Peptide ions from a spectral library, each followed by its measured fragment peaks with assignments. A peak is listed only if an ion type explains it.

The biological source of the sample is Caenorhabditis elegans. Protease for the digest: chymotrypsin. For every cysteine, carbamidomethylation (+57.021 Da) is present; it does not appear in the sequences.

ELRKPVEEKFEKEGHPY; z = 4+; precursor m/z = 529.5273
169.1338 5 int(PV-CO)
182.0814 2 y1+
195.0880 4 int(GH)
197.1289 7 int(PV)
215.1395 7 a2+
279.1346 100 y2+
285.2038 3 int(RK)
306.1206 3 int(EGH-H2O)
324.1309 12 int(EGH)
381.2262 5 b3-H2O+
398.2885 4 int(LRK)
416.1961 2 y3+
452.2263 18 int(KEGH)
473.2162 4 y4+
481.3259 2 int(RKPV)
509.3208 15 b4-H2O+
527.3314 19 b4+
602.2585 10 y5+
606.3739 4 b5-H2O+
624.3849 3 b5+
695.4578 18 a6+
705.4433 6 b6-H2O+
723.4538 10 b6+
824.5018 6 a7+
834.4849 8 b7-H2O+
852.4957 19 b7+
859.3985 5 y7+
953.5441 5 a8+
963.5271 9 b8-H2O+
981.5397 18 b8+
1006.4647 6 y8+
1091.6235 9 b9-H2O+
1109.6348 17 b9+
1228.7096 4 a10+
1238.6921 12 b10-H2O+
1256.7039 6 b10+
1263.6042 3 y10+
1367.7386 4 b11-H2O+
1374.6355 6 y11-H2O+
1385.7477 4 b11+
1392.6473 5 y11+
1491.7119 3 y12+
1495.8284 3 b12-H2O+
1513.8409 2 b12+
1588.7689 2 y13+
1624.8735 3 b13-H2O+
1808.9720 23 a15+
1818.9552 18 b15-H2O+
1836.9650 25 b15+
Match confidence: very strong

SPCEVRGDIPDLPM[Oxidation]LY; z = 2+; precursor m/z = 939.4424
185.0921 1 b2+
213.0869 4 int(PD)
217.1007 2 int(PM[Oxidation]-CO)
233.1319 2 int(M[Oxidation]L-CO)
245.0954 39 int(PM[Oxidation])
261.1266 2 int(M[Oxidation]L)
326.1713 3 int(DIP)
358.1795 9 int(LPM[Oxidation])
442.2010 4 y3+
451.1952 2 b8++
474.1657 2 b4+
475.2558 7 y4-CH4SO+
507.7383 2 b9++
521.2424 1 y4-H2O+
539.2544 16 y4+
570.2612 5 int(PDLPM[Oxidation])
573.2322 1 b5+
670.3215 2 b12++
683.3425 1 int(PDLPM[Oxidation]L)
729.3362 2 b6+
864.4153 1 y7+
883.3746 1 b8-H2O+
884.3578 2 b8-NH3+
901.3843 44 b8+
986.4761 2 a9+
997.4472 1 b9-NH3+
1014.4680 19 b9+
1208.5393 3 b11-H2O+
1226.5474 100 b11+
1311.6405 3 a12+
1321.6204 2 b12-H2O+
1339.6295 28 b12+
Match confidence: very strong

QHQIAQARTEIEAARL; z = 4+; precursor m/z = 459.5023
243.1342 5 int(EI)
248.1135 47 b2-H2O+
266.1236 52 b2+
271.1767 17 y2-NH3+
288.2032 10 y2+
359.2405 34 y3+
376.1736 15 b3-H2O+
377.1571 52 b3-NH3+
394.1840 42 b3+
428.2257 14 int(EAAR)
430.2780 100 y4+
479.2711 22 a4+
489.2575 12 b4-H2O+
507.2689 13 b4+
541.3107 25 y5-H2O+
559.3198 66 y5+
561.2808 7 b5-NH3+
578.3074 6 b5+
672.4054 8 y6+
689.3397 4 b6-NH3+
902.4988 4 y8+
1016.5493 14 b9-H2O+
1129.6365 36 y10+
1145.5898 54 b10-H2O+
1146.5706 6 b10-NH3+
1163.5939 10 b10+
1239.6841 17 y11-H2O+
1257.6915 56 y11+
1328.7335 21 y12+
Match confidence: very strong

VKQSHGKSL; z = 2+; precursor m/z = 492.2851
110.0717 9 imm. H
132.1017 16 y1+
201.1231 10 y2-H2O+
211.1438 11 b2-NH3+
219.1337 48 y2+
228.1705 39 b2+
255.1450 3 int(GKS-H2O)
273.1557 7 int(GKS)
282.1197 12 int(SHG)
323.1826 35 int(HGK)
329.2183 3 y3-H2O+
335.1458 16 int(QSH-H2O)
338.2180 5 b3-H2O+
347.2291 16 y3+
353.1568 16 int(QSH)
356.2293 26 b3+
386.2391 8 y4-H2O+
404.2507 35 y4+
410.1789 13 int(QSHG)
410.2149 29 int(SHGK)
418.2281 3 b8-NH3++
481.2522 12 int(KQSH)
523.2988 4 y5-H2O+
541.3101 47 y5+
552.3255 9 a5+
562.3104 6 b5-H2O+
580.3206 21 b5+
610.3324 6 y6-H2O+
628.3425 54 y6+
637.3427 11 b6+
738.3901 52 y7-H2O+
756.4004 46 y7+
765.4370 40 b7+
852.4714 12 b8+
866.4855 11 y8-H2O+
884.4956 100 y8+
Match confidence: very strong